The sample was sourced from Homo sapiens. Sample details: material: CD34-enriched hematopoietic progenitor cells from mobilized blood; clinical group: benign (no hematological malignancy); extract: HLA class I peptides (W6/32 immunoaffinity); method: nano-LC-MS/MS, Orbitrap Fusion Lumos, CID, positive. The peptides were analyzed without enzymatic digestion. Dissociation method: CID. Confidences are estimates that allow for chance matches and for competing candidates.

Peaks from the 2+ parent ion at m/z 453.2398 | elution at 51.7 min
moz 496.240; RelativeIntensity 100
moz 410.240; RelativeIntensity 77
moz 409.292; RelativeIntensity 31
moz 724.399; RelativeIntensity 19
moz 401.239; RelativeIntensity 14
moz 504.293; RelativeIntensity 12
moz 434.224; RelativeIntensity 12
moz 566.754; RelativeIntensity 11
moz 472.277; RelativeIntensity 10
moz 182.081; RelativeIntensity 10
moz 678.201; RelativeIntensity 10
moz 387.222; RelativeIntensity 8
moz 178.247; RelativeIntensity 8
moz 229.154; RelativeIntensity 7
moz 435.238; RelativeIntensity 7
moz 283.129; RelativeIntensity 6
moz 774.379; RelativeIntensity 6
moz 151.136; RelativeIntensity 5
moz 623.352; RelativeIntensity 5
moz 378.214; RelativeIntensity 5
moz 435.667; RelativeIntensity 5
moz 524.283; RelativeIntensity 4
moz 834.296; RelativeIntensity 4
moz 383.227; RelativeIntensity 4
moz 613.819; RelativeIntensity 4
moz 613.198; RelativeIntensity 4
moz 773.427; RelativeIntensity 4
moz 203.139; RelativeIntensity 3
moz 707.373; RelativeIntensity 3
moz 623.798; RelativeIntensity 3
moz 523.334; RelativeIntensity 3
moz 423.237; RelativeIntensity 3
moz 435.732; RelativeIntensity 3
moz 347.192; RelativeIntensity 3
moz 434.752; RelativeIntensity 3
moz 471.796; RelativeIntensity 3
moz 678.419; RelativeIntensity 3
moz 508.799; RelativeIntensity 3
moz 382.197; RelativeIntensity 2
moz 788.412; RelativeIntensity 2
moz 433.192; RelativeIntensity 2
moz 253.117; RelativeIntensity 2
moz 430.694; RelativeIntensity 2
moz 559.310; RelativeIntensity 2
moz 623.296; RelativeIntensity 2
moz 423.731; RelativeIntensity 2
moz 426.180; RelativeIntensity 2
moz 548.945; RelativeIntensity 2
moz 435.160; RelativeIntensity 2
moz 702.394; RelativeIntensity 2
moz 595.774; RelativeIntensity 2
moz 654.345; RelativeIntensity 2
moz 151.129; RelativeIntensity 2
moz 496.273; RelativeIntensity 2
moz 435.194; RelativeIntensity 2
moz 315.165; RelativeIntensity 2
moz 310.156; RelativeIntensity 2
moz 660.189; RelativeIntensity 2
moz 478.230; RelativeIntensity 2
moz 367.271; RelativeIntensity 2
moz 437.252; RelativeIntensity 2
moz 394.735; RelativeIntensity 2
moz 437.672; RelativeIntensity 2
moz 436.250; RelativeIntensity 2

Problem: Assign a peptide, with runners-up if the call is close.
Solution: GPVGVNVTY
Match confidence: confident, 99%
Competing matches: nothing close

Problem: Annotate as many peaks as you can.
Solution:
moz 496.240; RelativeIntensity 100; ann y4
moz 410.240; RelativeIntensity 77; ann b5
moz 409.292; RelativeIntensity 31; ann none
moz 724.399; RelativeIntensity 19; ann b8
moz 401.239; RelativeIntensity 14; ann none
moz 504.293; RelativeIntensity 12; ann none
moz 434.224; RelativeIntensity 12; ann none
moz 566.754; RelativeIntensity 11; ann none
moz 472.277; RelativeIntensity 10; ann none
moz 182.081; RelativeIntensity 10; ann y1
moz 678.201; RelativeIntensity 10; ann none
moz 387.222; RelativeIntensity 8; ann none
moz 178.247; RelativeIntensity 8; ann none
moz 229.154; RelativeIntensity 7; ann none
moz 435.238; RelativeIntensity 7; ann none
moz 283.129; RelativeIntensity 6; ann y2
moz 774.379; RelativeIntensity 6; ann none
moz 151.136; RelativeIntensity 5; ann none
moz 623.352; RelativeIntensity 5; ann b7
moz 378.214; RelativeIntensity 5; ann none
moz 435.667; RelativeIntensity 5; ann none
moz 524.283; RelativeIntensity 4; ann b6
moz 834.296; RelativeIntensity 4; ann none
moz 383.227; RelativeIntensity 4; ann none
moz 613.819; RelativeIntensity 4; ann none
moz 613.198; RelativeIntensity 4; ann none
moz 773.427; RelativeIntensity 4; ann none
moz 203.139; RelativeIntensity 3; ann none
moz 707.373; RelativeIntensity 3; ann b8-NH3
moz 623.798; RelativeIntensity 3; ann none
moz 523.334; RelativeIntensity 3; ann none
moz 423.237; RelativeIntensity 3; ann none
moz 435.732; RelativeIntensity 3; ann none
moz 347.192; RelativeIntensity 3; ann none
moz 434.752; RelativeIntensity 3; ann none
moz 471.796; RelativeIntensity 3; ann none
moz 678.419; RelativeIntensity 3; ann none
moz 508.799; RelativeIntensity 3; ann none
moz 382.197; RelativeIntensity 2; ann y3
moz 788.412; RelativeIntensity 2; ann none
moz 433.192; RelativeIntensity 2; ann none
moz 253.117; RelativeIntensity 2; ann none
moz 430.694; RelativeIntensity 2; ann none
moz 559.310; RelativeIntensity 2; ann none
moz 623.296; RelativeIntensity 2; ann none
moz 423.731; RelativeIntensity 2; ann none
moz 426.180; RelativeIntensity 2; ann none
moz 548.945; RelativeIntensity 2; ann none
moz 435.160; RelativeIntensity 2; ann none
moz 702.394; RelativeIntensity 2; ann none
moz 595.774; RelativeIntensity 2; ann none
moz 654.345; RelativeIntensity 2; ann none
moz 151.129; RelativeIntensity 2; ann none
moz 496.273; RelativeIntensity 2; ann none
moz 435.194; RelativeIntensity 2; ann none
moz 315.165; RelativeIntensity 2; ann int. NVT
moz 310.156; RelativeIntensity 2; ann none
moz 660.189; RelativeIntensity 2; ann none
moz 478.230; RelativeIntensity 2; ann y4-H2O
moz 367.271; RelativeIntensity 2; ann none
moz 437.252; RelativeIntensity 2; ann none
moz 394.735; RelativeIntensity 2; ann none
moz 437.672; RelativeIntensity 2; ann none
moz 436.250; RelativeIntensity 2; ann none